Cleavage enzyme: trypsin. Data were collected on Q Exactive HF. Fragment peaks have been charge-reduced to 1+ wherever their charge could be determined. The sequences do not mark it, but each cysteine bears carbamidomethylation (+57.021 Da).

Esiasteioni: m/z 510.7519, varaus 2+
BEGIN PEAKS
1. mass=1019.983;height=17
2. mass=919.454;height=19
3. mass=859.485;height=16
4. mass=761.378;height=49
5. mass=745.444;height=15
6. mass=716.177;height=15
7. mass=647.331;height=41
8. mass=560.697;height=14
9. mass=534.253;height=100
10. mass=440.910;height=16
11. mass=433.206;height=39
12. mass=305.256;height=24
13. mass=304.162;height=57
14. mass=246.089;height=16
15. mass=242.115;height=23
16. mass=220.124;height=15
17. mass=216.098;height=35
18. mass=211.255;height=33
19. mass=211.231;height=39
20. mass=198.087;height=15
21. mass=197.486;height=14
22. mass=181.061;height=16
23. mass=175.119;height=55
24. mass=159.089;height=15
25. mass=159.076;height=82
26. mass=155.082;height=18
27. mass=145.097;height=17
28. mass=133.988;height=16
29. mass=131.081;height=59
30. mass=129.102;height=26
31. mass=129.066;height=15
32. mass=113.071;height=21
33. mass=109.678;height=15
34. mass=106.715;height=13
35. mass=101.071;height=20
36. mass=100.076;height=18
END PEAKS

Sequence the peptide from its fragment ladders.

In neutral form, the 2+ precursor at m/z 510.7519 has a mass of 1019.489 Da.

The y series goes from the C-terminus, and its starting value is water plus a proton (19.018):
y1 175.119: +156.101 = R
y2 304.162: +129.043 = E
y3 433.206: +129.044 = E
y4 534.253: +101.047 = T
y5 647.331: +113.078 = L/I
y6 761.378: +114.047 = N
y8 919.454: +158.076 = a gap that may be A + S, or G + T (this step gives no order)
MH+ exceeds the last y ion by 101.04, corresponding to T

Sequence with mass gaps: T(158.076 Da)NLTEER. Any L could be I.

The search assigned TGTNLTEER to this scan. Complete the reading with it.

158.076 Da is GT, whose residues add up to 158.069.
Peptide mass: 1019.488 Da (calculated).

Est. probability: 0.99
What each peak is: a2+ (131.081) | b2+ (159.076) | y1+ (175.119) | internal TN-H2O (198.087) | internal TN (216.098) | b3-H2O+ (242.115) | y2+ (304.162) | y3+ (433.206) | y4+ (534.253) | y5+ (647.331) | y6+ (761.378) | y8+ (919.454)